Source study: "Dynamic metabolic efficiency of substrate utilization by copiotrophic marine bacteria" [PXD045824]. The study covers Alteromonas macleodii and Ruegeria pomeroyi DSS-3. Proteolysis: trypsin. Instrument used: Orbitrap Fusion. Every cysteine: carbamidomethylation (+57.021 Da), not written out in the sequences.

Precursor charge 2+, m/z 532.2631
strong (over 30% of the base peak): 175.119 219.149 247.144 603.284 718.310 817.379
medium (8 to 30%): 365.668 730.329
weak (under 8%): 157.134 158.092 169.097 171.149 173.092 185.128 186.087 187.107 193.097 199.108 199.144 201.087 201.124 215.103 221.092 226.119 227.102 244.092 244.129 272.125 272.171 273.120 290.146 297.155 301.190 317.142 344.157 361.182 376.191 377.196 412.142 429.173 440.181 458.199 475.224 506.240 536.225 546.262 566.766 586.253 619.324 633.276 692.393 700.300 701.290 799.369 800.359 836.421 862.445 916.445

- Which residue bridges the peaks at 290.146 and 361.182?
  The spacing of 71.036 matches alanine (A), whose residue mass is 71.037.

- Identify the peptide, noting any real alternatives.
    FVVDGANADR (confidence 0.99)

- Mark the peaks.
  175.119 → y1
290.146 → y2
361.182 → y3
475.224 → y4
546.262 → y5
603.284 → y6
718.310 → y7
817.379 → y8
916.445 → y9
247.144 → b2
158.092 → y1-NH3
273.120 → y2-NH3
344.157 → y3-NH3
458.199 → y4-NH3
586.253 → y6-NH3
700.300 → y7-H2O
701.290 → y7-NH3
799.369 → y8-H2O
800.359 → y8-NH3
219.149 → a2
171.149 → internal-VV-CO
186.087 → internal-AN
187.107 → internal-VD-CO
199.144 → internal-VV
215.103 → internal-VD
244.092 → internal-DGA
272.125 → internal-VDG

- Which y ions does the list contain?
  y1, y2, y3, y4, y5, y6, y7, y8 and y9.

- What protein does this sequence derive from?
  Acyl-CoA dehydrogenase, putative (SPO1967, Q5LS03, Ruegeria pomeroyi), residues 155 to 164.

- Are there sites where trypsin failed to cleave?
  No missed cleavages.

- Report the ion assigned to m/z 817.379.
  The m/z 817.379 peak is y8, meaning the last 8 residues (VDGANADR), charge 1+.